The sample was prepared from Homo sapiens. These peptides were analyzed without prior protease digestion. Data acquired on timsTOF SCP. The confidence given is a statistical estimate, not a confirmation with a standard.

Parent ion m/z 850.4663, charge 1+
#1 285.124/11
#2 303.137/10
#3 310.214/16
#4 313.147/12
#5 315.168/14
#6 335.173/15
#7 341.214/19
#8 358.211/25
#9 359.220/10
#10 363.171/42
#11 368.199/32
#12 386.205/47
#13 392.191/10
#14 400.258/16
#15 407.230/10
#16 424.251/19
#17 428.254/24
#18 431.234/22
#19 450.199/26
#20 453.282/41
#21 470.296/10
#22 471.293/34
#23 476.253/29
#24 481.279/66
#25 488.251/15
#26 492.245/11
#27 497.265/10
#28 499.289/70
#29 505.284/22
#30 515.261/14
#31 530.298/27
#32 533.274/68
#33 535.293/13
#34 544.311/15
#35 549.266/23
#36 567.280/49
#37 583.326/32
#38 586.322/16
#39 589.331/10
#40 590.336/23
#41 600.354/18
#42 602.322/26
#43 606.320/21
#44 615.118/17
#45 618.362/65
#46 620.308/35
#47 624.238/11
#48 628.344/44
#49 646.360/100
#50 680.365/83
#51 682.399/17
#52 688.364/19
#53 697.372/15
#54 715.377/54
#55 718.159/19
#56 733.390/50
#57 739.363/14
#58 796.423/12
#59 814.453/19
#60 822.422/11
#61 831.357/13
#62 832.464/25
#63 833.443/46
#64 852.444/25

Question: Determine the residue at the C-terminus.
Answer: V (valine).

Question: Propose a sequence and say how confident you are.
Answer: GLIGSAFSV (99%)

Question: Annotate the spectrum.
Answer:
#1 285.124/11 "n/a"
#2 303.137/10 "n/a"
#3 310.214/16 "n/a"
#4 313.147/12 "n/a"
#5 315.168/14 "n/a"
#6 335.173/15 "n/a"
#7 341.214/19 "n/a"
#8 358.211/25 "n/a"
#9 359.220/10 "n/a"
#10 363.171/42 "internal GSAF"
#11 368.199/32 "n/a"
#12 386.205/47 "n/a"
#13 392.191/10 "n/a"
#14 400.258/16 "a5"
#15 407.230/10 "n/a"
#16 424.251/19 "n/a"
#17 428.254/24 "b5"
#18 431.234/22 "n/a"
#19 450.199/26 "n/a"
#20 453.282/41 "n/a"
#21 470.296/10 "n/a"
#22 471.293/34 "a6"
#23 476.253/29 "n/a"
#24 481.279/66 "b6-H2O"
#25 488.251/15 "n/a"
#26 492.245/11 "y5-H2O"
#27 497.265/10 "n/a"
#28 499.289/70 "b6"
#29 505.284/22 "n/a"
#30 515.261/14 "n/a"
#31 530.298/27 "n/a"
#32 533.274/68 "n/a"
#33 535.293/13 "n/a"
#34 544.311/15 "n/a"
#35 549.266/23 "y6-H2O"
#36 567.280/49 "y6"
#37 583.326/32 "n/a"
#38 586.322/16 "n/a"
#39 589.331/10 "n/a"
#40 590.336/23 "n/a"
#41 600.354/18 "n/a"
#42 602.322/26 "n/a"
#43 606.320/21 "n/a"
#44 615.118/17 "n/a"
#45 618.362/65 "a7"
#46 620.308/35 "n/a"
#47 624.238/11 "n/a"
#48 628.344/44 "b7-H2O"
#49 646.360/100 "b7"
#50 680.365/83 "y7"
#51 682.399/17 "n/a"
#52 688.364/19 "n/a"
#53 697.372/15 "n/a"
#54 715.377/54 "b8-H2O"
#55 718.159/19 "n/a"
#56 733.390/50 "b8"
#57 739.363/14 "n/a"
#58 796.423/12 "n/a"
#59 814.453/19 "n/a"
#60 822.422/11 "n/a"
#61 831.357/13 "n/a"
#62 832.464/25 "p-H2O"
#63 833.443/46 "p-NH3"
#64 852.444/25 "n/a"